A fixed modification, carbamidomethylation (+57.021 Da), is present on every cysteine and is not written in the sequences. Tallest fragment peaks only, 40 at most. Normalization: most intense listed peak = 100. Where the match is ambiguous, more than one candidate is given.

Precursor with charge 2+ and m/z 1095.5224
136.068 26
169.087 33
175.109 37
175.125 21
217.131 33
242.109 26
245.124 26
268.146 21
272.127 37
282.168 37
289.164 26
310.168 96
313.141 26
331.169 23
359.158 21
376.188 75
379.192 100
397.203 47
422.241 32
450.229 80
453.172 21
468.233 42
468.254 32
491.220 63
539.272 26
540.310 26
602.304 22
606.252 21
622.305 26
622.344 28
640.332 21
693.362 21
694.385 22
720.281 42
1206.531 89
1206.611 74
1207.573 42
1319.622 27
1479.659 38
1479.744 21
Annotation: y2 +NR = 289.164, y3 +S = 376.188, y4 +D = 491.220, y5 +D = 606.252, y6 +N = 720.281, y10 = 1206.531, y11 +I = 1319.622, y12 +C = 1479.659, b4 = 397.203, b5 +A = 468.254, b6 +A = 539.272, b7 +T = 640.332, b4-H2O = 379.192, b5-H2O = 450.229, b8-H2O = 693.362
Best candidate: [-17.0265]-QVVSAATACIPFLENDDSNR
Confidence: 0.99
Modified residues: cyclisation to pyroglutamate on the N-terminus
Precursor error: +11.1 ppm
Intensity explained: 46%
Bond coverage: 12 of 19
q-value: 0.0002
From protein: DNA-directed RNA polymerase subunit beta (rpoB, P37870)
Position in protein: 617-636
Species: Bacillus subtilis
Order taken from the database: Q1-S4, P11-E14, N19-R20

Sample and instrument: Organism(s): Bacillus subtilis. Experimental condition: extract: phosphopeptide enrichment. Digestion: trypsin. These spectra were measured on TripleTOF 5600.